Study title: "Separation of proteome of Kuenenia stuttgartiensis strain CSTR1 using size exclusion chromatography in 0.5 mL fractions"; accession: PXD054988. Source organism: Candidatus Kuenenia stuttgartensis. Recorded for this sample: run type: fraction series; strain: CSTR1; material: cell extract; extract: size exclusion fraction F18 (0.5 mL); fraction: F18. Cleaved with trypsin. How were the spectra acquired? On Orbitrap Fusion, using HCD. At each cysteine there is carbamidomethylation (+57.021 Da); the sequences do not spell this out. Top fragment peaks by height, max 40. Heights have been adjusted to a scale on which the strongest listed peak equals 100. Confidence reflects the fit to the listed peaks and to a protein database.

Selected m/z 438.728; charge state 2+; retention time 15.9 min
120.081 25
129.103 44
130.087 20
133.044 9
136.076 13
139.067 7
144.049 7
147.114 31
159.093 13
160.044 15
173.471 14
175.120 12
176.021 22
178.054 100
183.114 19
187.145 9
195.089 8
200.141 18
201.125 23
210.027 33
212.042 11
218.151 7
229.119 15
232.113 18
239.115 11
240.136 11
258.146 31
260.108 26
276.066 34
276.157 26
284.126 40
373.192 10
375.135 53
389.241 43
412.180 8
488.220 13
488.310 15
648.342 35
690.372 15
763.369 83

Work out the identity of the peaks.
129.103: y1-18 | 130.087: y1-17 | 133.044: imm. C(cam) | 147.114: y1 | 201.125: a2 | 229.119: b2 | 258.146: y2-18 | 276.157: y2 | 373.192: internal CVI | 375.135: internal DCV | 389.241: y3 | 488.220: b4 | 488.310: y4 | 648.342: y5 | 763.369: y6

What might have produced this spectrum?
IDCVIEK - confident

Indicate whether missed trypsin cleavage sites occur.
None were missed.

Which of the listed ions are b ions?
b2 and b4.

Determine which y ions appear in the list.
y1, y2, y3, y4, y5 and y6.